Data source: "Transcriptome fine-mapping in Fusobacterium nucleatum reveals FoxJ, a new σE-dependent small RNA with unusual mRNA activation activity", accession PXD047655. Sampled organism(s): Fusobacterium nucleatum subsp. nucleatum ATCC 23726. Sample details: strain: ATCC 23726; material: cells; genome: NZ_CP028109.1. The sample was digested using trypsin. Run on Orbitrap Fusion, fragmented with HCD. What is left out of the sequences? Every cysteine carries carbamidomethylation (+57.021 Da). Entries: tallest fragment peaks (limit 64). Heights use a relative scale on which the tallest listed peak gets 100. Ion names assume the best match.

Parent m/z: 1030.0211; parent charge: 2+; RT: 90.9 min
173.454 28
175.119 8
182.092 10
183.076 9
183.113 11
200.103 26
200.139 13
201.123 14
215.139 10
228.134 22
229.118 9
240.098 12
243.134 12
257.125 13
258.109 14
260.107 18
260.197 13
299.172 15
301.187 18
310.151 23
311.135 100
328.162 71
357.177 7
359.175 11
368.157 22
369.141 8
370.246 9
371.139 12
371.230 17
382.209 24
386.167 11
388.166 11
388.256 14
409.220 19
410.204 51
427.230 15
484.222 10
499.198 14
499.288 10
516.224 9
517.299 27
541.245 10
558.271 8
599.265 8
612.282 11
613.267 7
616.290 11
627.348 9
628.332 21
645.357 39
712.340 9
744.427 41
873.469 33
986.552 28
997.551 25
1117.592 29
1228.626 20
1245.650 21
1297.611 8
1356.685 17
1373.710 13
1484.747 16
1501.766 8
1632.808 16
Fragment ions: 311.135 is b3-NH3 | 328.162 is b3 | 410.204 is b4-NH3 | 744.427 is y6 | 645.357 is y5 | 873.469 is y7 | 1117.592 is y9 | 986.552 is y8 | 517.299 is y4 | 200.103 is b2 | 310.151 is b3-H2O | 228.134 is int QV | 368.157 is int QEQ-H2O | 628.332 is y5-NH3 | 1245.650 is y10 | 1228.626 is y10-NH3 | 409.220 is b4-H2O | 260.107 is int MQ | 371.230 is y3-NH3 | 1356.685 is y11-NH3 | 1484.747 is y12-NH3 | 1632.808 is y13 | 299.172 is int AQV | 427.230 is b4 | 258.109 is int QE | 388.256 is y3 | 201.123 is int EV-CO | 260.197 is y2 | 1373.710 is y11 | 200.139 is int QV-CO | 257.125 is int QQ | 240.098 is int QE-H2O | 243.134 is int LE | 388.166 is int MQQ | 359.175 is int QVM | 386.167 is int QEQ | 215.139 is int LE-CO | 499.288 is y4-H2O | 182.092 is b2-H2O | 541.245 is b5-NH3 | 627.348 is y5-H2O | 183.076 is b2-NH3 | 516.224 is int MQQQ | 229.118 is int EV | 370.246 is y3-H2O | 1297.611 is b11-H2O | 1501.766 is y12 | 558.271 is b5 | 357.177 is int EVQ
Peptide call: QAQVMQQQMLEVQEQLK (99%)
Modifications: none
Bonds covered: 14 of 16
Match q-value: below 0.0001
Precursor neutral mass: 2058.028 Da